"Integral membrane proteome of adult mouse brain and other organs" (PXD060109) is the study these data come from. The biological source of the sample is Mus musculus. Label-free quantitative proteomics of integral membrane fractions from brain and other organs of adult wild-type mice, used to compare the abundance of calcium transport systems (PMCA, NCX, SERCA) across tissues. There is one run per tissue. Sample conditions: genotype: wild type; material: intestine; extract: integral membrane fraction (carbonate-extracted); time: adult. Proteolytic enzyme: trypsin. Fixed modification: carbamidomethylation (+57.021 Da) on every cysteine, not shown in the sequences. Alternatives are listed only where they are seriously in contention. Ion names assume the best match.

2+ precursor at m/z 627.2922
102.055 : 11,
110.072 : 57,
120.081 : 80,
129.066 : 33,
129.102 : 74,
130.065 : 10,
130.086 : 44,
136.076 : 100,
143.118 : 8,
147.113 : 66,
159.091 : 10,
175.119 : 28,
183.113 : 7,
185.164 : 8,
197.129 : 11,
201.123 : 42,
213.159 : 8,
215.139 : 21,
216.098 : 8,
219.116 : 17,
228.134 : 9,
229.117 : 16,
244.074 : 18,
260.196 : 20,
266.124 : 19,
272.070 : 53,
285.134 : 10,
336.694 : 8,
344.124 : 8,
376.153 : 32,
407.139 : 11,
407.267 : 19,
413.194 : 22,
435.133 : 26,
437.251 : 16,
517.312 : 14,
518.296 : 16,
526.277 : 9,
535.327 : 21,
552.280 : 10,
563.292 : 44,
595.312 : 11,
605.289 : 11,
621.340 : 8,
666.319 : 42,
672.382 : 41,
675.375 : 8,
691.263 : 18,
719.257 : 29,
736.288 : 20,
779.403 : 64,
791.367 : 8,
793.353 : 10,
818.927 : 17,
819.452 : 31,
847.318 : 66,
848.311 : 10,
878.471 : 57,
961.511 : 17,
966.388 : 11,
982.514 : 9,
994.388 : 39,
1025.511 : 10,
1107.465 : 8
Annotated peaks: y1 = 147.113 | y2 = 260.196 | y3 = 407.267 | y4 = 535.327 | y5 = 672.382 | y5²⁺ = 336.694 | y6 = 819.452 | y7 = 982.514 | b2 = 272.070 | b3 = 435.133 | b5 = 719.257 | b6 = 847.318 | b7 = 994.388 | b8 = 1107.465 | y1-H2O = 129.102 | y1-NH3 = 130.086 | y4-H2O = 517.312 | y4-NH3 = 518.296 | a2 = 244.074 | a3 = 407.139 | a5 = 691.263 | a7 = 966.388 | HQ internal = 266.124 | FH internal = 285.134 | FHQ internal = 413.194 | HQFL internal = 526.277 | immonium H = 110.072 | immonium F = 120.081 | immonium Y = 136.076
Match: (pyro)-QCYFHQFLK - 0.99
Modified residues: cyclisation to pyroglutamate on the N-terminus
Chemical formula: C60H80N14O14S
Calculated monoisotopic mass: 1252.5699 Da
Bond coverage: 7 of 8
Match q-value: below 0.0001
Source protein: Amino acid transporter heavy chain SLC3A1 (Slc3a1, Q91WV7)
Protein positions: 271-279
Organism: Mus musculus
Neutral mass: 1252.570 Da